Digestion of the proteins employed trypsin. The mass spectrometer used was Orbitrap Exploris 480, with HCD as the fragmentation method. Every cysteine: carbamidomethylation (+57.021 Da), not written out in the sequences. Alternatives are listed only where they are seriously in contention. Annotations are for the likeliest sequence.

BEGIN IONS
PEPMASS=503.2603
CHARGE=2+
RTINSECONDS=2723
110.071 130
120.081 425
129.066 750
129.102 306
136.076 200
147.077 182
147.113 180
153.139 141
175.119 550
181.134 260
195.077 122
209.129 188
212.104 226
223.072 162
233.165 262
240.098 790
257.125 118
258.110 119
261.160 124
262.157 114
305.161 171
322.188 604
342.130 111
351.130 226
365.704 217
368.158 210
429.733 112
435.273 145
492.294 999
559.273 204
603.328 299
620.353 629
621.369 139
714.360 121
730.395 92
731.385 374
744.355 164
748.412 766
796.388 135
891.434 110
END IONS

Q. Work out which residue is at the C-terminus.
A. The residue is arginine (R).

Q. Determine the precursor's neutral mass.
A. Subtract 1.00728 from the m/z and multiply the result by 2: 1004.506 Da.

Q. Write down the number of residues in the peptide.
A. The peptide has 8 residues.

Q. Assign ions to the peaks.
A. 120.081 imm(F), 175.119 y1, 233.165 internal LF-28, 240.098 b2-18, 257.125 internal QQ, 258.110 b2, 261.160 internal LF, 305.161 y2-17, 322.188 y2, 368.158 b3-18, 435.273 y3, 492.294 y4, 603.328 y5-17, 620.353 y5, 731.385 y6-17, 748.412 y6

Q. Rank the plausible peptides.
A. EQQQGLFR
Posterior probability: 0.99

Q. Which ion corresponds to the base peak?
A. m/z: 492.294 | Ion: y4 | Description: the last 4 residues (GLFR), charge 1+

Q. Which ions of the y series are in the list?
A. y1, y2, y3, y4, y5 and y6.

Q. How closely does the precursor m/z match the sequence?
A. Taking 503.2592 as the calculated m/z, the error equals +2.1 ppm.